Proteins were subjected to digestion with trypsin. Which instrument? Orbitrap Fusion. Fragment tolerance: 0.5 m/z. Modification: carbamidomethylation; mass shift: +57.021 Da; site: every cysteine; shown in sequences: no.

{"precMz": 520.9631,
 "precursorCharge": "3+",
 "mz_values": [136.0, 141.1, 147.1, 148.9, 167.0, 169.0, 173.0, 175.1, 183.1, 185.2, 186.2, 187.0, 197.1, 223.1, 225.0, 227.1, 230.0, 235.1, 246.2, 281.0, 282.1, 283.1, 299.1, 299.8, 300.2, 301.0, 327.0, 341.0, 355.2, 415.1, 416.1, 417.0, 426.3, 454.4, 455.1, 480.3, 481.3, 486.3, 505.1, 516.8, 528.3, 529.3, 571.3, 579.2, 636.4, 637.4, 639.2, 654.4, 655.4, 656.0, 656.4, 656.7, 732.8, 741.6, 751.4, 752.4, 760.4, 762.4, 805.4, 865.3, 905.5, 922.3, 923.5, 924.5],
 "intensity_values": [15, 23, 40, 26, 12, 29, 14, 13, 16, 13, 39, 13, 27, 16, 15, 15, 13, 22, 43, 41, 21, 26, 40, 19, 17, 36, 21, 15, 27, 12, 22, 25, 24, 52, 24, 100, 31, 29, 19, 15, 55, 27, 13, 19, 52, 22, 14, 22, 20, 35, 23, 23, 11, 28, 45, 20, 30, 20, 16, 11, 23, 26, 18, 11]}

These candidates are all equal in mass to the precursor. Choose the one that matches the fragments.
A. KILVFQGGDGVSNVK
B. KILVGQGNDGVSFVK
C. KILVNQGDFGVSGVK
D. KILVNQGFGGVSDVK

KILVGQGNDGVSFVK, candidate B. Matched b and y ions: 7 for A, 12 for B, 5 for C and 6 for D.

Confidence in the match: confident
Fragment matches: 147.1 -> y1, 197.1 -> y3(2+), 246.2 -> y2, 355.2 -> b3, 426.3 -> a4, 454.4 -> b4, 480.3 -> y4, 481.3 -> y4 iso1, 579.2 -> y5, 636.4 -> y6, 637.4 -> y6 iso1, 751.4 -> y7, 752.4 -> y7 iso1, 865.3 -> y8